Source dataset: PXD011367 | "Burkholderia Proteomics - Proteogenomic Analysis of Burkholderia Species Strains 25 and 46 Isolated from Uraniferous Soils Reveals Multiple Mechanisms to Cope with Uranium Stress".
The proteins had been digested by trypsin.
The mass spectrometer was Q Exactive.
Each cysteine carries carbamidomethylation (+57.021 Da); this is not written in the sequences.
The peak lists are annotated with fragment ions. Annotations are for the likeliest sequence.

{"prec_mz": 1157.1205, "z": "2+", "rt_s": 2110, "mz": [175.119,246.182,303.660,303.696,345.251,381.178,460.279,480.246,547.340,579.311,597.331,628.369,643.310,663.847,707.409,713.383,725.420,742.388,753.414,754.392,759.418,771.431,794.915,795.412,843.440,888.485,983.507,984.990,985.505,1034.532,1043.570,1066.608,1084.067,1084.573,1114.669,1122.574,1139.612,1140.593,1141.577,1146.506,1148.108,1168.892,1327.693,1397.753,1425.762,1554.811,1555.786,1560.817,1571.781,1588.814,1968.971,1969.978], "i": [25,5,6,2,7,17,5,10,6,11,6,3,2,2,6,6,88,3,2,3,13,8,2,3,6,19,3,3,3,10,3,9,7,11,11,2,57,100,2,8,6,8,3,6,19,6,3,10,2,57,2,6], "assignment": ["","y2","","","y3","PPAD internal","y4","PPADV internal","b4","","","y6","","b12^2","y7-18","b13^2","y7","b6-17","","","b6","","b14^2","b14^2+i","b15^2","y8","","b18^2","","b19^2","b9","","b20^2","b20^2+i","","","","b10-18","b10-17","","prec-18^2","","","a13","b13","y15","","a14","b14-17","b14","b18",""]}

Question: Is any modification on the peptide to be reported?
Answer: None to report.

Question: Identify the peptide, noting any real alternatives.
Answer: KYVRPDVANDPAVYPPADVVK
Probability correct: 0.99
Alternative assignments: none